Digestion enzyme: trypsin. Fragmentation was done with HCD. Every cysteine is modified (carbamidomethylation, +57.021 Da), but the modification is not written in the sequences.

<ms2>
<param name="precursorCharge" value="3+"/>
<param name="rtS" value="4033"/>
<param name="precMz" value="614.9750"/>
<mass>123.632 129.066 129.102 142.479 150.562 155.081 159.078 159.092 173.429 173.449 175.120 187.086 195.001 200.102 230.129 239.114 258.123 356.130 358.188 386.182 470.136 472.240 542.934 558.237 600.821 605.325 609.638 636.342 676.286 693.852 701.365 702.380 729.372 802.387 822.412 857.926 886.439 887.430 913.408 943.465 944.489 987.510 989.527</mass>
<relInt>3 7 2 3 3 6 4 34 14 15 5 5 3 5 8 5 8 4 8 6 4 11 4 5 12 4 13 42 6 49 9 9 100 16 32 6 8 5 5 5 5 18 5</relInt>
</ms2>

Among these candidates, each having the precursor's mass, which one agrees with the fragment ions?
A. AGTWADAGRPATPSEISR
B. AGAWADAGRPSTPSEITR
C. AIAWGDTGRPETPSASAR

AGAWADAGRPSTPSEITR, labeled B. Matched b and y ions by option: 4 for A, 14 for B and 2 for C.

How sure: almost certain
Peak labels:
  129.066 b2+
  159.092 immonium W
  175.120 y1+
  200.102 b3+
  230.129 internal-AW-CO
  258.123 internal-AW
  358.188 a4+
  386.182 b4+
  600.821 y11++
  605.325 y5+
  636.342 y12++
  693.852 y13++
  702.380 y6+
  729.372 y14++
  822.412 y15++
  857.926 y16++
  886.439 y17++
  987.510 y9+